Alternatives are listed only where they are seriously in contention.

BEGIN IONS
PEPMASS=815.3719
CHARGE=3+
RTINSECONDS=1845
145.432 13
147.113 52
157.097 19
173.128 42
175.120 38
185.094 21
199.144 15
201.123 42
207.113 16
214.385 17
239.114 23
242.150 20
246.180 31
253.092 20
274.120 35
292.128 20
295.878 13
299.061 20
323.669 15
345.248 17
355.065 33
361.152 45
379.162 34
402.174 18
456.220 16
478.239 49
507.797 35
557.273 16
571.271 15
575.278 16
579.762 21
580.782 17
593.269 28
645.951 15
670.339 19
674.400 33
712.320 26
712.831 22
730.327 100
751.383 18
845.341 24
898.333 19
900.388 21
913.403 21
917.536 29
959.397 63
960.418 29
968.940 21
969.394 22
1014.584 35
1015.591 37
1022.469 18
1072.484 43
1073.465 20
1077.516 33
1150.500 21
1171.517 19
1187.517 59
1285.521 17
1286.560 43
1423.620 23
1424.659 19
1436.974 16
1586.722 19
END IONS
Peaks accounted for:
| m/z | ion |
|---|---|
| 175.120 | y1 |
| 478.239 | y3 |
| 593.269 | y4 |
| 730.327 | y5 |
| 845.341 | y6 |
| 959.397 | y7 |
| 1072.484 | y8 |
| 1187.517 | y9 |
| 1286.560 | y10 |
| 1423.620 | y11 |
| 712.320 | y11²⁺ |
| 1586.722 | y12 |
| 292.128 | b3 |
| 379.162 | b4 |
| 579.762 | b10²⁺ |
| 274.120 | b3-H2O |
| 361.152 | b4-H2O |
| 402.174 | int(HTY) |
Match: GSFSIQHTYHVDINDHDW[Oxidation]TR, probability 75%
Observed mass: 2443.094 Da

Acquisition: The sample analysed here came from Homo sapiens. Conditions of this sample: material: seminal plasma; clinical group: healthy normozoospermic fertile. Enzymatic digestion was performed using trypsin. MS used: Q Exactive HF.